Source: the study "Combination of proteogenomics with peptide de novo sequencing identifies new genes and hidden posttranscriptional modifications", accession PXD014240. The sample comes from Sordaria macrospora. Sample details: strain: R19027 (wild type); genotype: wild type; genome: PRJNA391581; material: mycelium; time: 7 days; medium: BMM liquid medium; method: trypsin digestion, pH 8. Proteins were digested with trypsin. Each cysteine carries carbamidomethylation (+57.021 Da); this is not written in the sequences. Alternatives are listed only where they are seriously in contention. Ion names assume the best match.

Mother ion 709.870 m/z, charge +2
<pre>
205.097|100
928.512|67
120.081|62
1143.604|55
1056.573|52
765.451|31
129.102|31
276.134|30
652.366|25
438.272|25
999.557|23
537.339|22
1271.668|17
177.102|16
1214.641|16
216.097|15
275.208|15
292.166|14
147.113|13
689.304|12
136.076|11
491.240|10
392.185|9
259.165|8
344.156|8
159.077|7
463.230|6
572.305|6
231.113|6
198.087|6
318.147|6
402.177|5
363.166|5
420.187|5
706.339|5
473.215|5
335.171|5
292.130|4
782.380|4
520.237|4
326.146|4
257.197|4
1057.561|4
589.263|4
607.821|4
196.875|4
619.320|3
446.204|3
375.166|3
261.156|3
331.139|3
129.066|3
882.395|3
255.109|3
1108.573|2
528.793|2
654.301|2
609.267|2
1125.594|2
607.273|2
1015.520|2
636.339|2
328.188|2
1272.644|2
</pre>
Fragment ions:
m/z 147.113: y(1)+ +K
m/z 275.208: y(2)+ +K
m/z 438.272: y(3)+ +Y
m/z 537.339: y(4)+ +V
m/z 652.366: y(5)+ +D
m/z 765.451: y(6)+ +L
m/z 928.512: y(7)+ +Y
m/z 999.557: y(8)+ +A
m/z 1056.573: y(9)+ +G
m/z 528.793: y(9)++
m/z 1143.604: y(10)+ +S
m/z 572.305: y(10)++
m/z 1214.641: y(11)+ +A
m/z 607.821: y(11)++
m/z 1271.668: y(12)+ +G
m/z 636.339: y(12)++
m/z 205.097: b(2)+ +FG
m/z 276.134: b(3)+ +A
m/z 363.166: b(4)+ +S
m/z 420.187: b(5)+ +G
m/z 882.395: b(9)+
m/z 129.102: y(1)-H2O+
m/z 257.197: y(2)-H2O+
m/z 1125.594: y(10)-H2O+
m/z 402.177: b(5)-H2O+
m/z 473.215: b(6)-H2O+
m/z 177.102: a(2)+
m/z 335.171: a(4)+
m/z 129.066: internal-GA
m/z 159.077: internal-AS
m/z 198.087: internal-GAS-H2O
m/z 216.097: internal-GAS
m/z 292.130: internal-GAY
m/z 292.166: internal-YK
m/z 328.188: internal-LDV
m/z 392.185: internal-YLD
m/z 120.081: immonium F
m/z 136.076: immonium Y
Proposed sequence: FGASGAYLDVYKK
How sure: 0.99
Could also be: nothing close
Molecular formula: C67H99N15O19
Monoisotopic mass: 1417.7242 Da
Share of listed intensity explained: 86%
Species: Sordaria macrospora
Observed mass: 1417.725 Da